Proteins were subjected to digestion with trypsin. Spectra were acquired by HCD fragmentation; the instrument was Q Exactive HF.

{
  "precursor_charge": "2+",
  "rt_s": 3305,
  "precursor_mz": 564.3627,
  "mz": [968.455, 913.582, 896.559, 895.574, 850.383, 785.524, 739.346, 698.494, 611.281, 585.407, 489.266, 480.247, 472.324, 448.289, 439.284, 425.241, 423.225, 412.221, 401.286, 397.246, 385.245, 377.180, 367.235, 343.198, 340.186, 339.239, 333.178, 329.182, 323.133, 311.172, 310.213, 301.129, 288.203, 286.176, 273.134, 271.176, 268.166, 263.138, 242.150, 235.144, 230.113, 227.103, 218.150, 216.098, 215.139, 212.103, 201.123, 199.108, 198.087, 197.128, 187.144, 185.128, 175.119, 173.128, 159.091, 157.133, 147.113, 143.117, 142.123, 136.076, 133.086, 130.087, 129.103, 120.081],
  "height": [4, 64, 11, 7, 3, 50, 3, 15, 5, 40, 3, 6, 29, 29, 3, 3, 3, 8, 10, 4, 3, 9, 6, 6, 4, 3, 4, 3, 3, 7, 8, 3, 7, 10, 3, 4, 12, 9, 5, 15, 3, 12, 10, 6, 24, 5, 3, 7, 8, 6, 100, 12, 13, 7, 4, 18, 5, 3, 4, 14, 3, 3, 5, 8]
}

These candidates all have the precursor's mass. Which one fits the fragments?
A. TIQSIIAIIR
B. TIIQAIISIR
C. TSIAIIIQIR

A fits best.

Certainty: near certain, 99%
Annotation:
mz,ion
157.13,int(IA-CO)
173.13,int(SI-CO)
175.12,y1
185.13,int(IA)
187.14,a2
197.13,b2-H2O
198.09,int(QS-H2O)
201.12,int(SI)
215.14,b2
216.10,int(QS)
242.15,int(IQ)
271.18,y2-NH3
288.20,y2
311.17,int(IQS-H2O)
329.18,int(IQS)
343.20,b3
385.25,int(SIIA)
401.29,y3
412.22,b4-H2O
448.29,y8-H2O++
472.32,y4
585.41,y5
698.49,y6
785.52,y7
895.57,y8-H2O
896.56,y8-NH3
913.58,y8